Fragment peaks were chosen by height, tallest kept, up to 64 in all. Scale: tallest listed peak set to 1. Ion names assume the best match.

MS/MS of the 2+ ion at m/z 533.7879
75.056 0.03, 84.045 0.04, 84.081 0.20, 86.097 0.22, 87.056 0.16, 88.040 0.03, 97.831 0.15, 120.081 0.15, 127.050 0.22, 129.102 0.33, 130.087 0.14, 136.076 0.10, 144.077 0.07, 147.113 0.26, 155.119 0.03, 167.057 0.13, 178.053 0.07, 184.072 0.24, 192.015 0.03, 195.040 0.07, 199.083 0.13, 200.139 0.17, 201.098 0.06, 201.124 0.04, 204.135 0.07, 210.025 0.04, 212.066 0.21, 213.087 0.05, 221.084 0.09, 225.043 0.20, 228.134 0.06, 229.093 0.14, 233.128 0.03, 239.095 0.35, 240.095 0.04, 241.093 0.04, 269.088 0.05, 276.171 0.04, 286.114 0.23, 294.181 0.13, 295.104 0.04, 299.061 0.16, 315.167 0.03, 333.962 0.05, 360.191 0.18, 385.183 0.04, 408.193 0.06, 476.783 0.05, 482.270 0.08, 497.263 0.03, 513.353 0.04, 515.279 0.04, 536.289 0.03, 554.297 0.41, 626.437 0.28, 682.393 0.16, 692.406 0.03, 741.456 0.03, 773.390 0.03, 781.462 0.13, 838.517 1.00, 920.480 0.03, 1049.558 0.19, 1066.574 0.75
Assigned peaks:
y1 +K	147.11
y2 +F	294.18
y4 +PY	554.30
y5 +K	682.39
y6 +V	781.46
b2 +(cam)-NN	286.11
b3 +V	385.18
b6 +KPY	773.39
y1-H2O	129.10
y1-NH3	130.09
y2-H2O	276.17
y4-H2O	536.29
b2-NH3	269.09
a1	144.08
precursor	1066.57
internal PYF	408.19
Imm-K-NH3	84.08
Imm-N	87.06
Imm-F	120.08
Imm-Y	136.08
Sequence: (cam)-NNVKPYFK - 0.70

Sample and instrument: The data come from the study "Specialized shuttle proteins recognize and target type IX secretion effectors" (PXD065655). Source species: Flavobacterium johnsoniae. Recorded for this sample: strain: CJ1827 (streptomycin-resistant derivative of ATCC 17061); material: cell lysate; medium: Casitone Yeast Extract (CYE); extract: anti-GFP co-immunoprecipitation after DSSO cross-linking. The digesting enzyme was trypsin. What were the spectra measured on? Q Exactive Plus. The peak lists were processed by MaxQuant, which moves fragments of known charge to their 1+ m/z.